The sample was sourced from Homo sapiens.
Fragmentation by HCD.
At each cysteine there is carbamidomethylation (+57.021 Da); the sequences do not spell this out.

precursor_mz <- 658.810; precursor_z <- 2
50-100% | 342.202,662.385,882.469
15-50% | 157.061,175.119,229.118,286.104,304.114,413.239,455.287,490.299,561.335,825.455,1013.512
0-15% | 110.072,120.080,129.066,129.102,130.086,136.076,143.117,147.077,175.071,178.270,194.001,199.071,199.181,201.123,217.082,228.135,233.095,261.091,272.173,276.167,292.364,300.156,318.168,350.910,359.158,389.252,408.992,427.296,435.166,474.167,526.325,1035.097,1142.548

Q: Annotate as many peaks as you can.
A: 175.12 -> y1 +R, 276.17 -> y2 +T, 389.25 -> y3 +L, 490.30 -> y4 +T, 561.34 -> y5 +A, 662.39 -> y6 +T, 825.46 -> y7 +Y, 882.47 -> y8 +G, 1013.51 -> y9 +M, 1142.55 -> y10 +E, 175.07 -> b2 +SS, 304.11 -> b3 +E, 157.06 -> b2-H2O, 286.10 -> b3-H2O, 474.17 -> b5-H2O, 147.08 -> a2, 199.07 -> SE-H2O internal, 217.08 -> SE internal, 233.10 -> EM-CO internal, 261.09 -> EM internal, 136.08 -> imm Y

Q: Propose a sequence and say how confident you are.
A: SSEMGYTATLTR, 0.99

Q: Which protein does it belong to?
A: Lysosomal alpha-glucosidase (GAA, P10253), residues 143 to 154.

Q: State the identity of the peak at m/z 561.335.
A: The peak at m/z 561.335 is the ion y5, which here means the last 5 residues (ATLTR), charge 1+.